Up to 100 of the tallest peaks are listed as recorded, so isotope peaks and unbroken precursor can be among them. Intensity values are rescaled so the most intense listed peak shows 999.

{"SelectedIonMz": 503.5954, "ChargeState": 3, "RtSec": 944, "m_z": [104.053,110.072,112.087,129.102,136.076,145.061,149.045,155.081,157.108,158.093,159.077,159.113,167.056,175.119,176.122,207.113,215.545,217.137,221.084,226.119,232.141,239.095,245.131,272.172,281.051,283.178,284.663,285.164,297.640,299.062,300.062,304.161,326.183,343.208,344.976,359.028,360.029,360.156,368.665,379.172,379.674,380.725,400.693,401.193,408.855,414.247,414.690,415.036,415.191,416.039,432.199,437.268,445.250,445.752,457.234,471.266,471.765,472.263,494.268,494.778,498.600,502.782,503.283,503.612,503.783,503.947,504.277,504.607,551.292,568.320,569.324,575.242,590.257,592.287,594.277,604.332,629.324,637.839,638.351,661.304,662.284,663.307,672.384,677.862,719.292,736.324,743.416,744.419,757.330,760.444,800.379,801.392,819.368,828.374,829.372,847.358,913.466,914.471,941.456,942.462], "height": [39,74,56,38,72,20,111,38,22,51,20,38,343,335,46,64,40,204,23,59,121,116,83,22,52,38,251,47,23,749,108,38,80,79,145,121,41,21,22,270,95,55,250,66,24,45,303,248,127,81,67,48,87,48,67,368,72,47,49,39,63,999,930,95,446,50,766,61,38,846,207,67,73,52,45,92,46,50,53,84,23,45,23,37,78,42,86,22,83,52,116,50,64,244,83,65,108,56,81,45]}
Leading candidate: AYHRDNALPGAPAR
Reliability: 0.99
Modifications: none; Formula: C65H101N23O19; Monoisotopic mass: 1507.7644 Da; Precursor error: -0.0 ppm; Observed mass: 1507.764 Da; Residues whose order the peaks leave open: A1-Y2, H3-N6, P12-A13
Peak assignments:
175.119,y1
343.208,y3
414.247,y4
471.266,y5
568.320,y6
284.663,y6++
637.839,y12++
757.330,b6
379.172,b6++
828.374,b7
414.690,b7++
941.456,b8
157.108,y1-H2O
158.093,y1-NH3
326.183,y3-NH3
551.292,y6-NH3
629.324,y12-NH3++
207.113,a2
800.379,a7
913.466,a8
226.119,internal PGA
457.234,internal YHR
110.072,imm. H
112.087,imm. R-NH3
136.076,imm. Y
176.122,y1 isotope
285.164,y6++ isotope
379.674,b6++ isotope
415.191,b7++ isotope
569.324,y6 isotope
829.372,b7 isotope
914.471,a8 isotope
942.462,b8 isotope

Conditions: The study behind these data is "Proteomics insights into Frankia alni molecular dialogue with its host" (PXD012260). Source species: Frankia alni ACN14a. Proteomic profiling of the nitrogen-fixing actinobacterium Frankia alni ACN14a to define proteins involved in its molecular dialogue with its actinorhizal plant host. Conditions of this sample: strain: ACN14a. Digestion: trypsin. Analysis was carried out on Q Exactive.